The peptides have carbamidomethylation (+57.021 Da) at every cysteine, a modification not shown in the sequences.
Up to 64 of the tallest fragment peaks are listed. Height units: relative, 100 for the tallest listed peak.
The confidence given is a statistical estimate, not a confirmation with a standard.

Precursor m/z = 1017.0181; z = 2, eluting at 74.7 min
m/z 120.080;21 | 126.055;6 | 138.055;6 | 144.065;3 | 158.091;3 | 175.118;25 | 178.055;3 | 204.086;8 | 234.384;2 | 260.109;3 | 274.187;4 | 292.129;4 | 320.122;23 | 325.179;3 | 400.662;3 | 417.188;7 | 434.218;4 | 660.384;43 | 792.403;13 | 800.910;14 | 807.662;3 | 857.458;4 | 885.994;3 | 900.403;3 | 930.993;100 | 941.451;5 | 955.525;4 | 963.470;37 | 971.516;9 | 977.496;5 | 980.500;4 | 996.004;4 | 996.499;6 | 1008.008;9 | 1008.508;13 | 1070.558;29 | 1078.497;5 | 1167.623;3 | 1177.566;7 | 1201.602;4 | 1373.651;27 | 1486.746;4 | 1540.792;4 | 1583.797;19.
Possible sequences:
1. GDFIPGLRVDGMDILCVR (99%)
Error: -0.9 ppm; Explained intensity: 83%; Cleavages seen: 11 of 17; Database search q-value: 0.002; Order not shown by the fragments: G1-D2, P5-R8, G11-D13
Labelled peaks:
930.99	y16++
660.38	y5+
963.47	y8+
1070.56	b10+
1373.65	b13+
175.12	y1+
320.12	b3+
120.08	imm(F)
1583.80	y14-NH3+
800.91	y14++
792.40	y14-NH3++
1008.51	precursor-NH3++
1008.01	precursor-H2O++
417.19	y3-NH3+
1177.57	y10+
1078.50	y9+
434.22	y3+
292.13	a3+
1486.75	b14+
274.19	y2+
857.46	y15++
955.53	b9+
158.09	y1-NH3+
260.11	internal CV

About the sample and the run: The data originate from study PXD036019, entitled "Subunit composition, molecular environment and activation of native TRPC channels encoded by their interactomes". The study's record names Mus musculus and Rattus norvegicus. The sample: material: brain plasma membrane-enriched fraction; genotype: TRPC1 knockout; treatment: affinity purification with anti-TRPC1 antibodies (1A+1B); extract: solubilised in ComplexioLyte CL-91. Protease used: trypsin.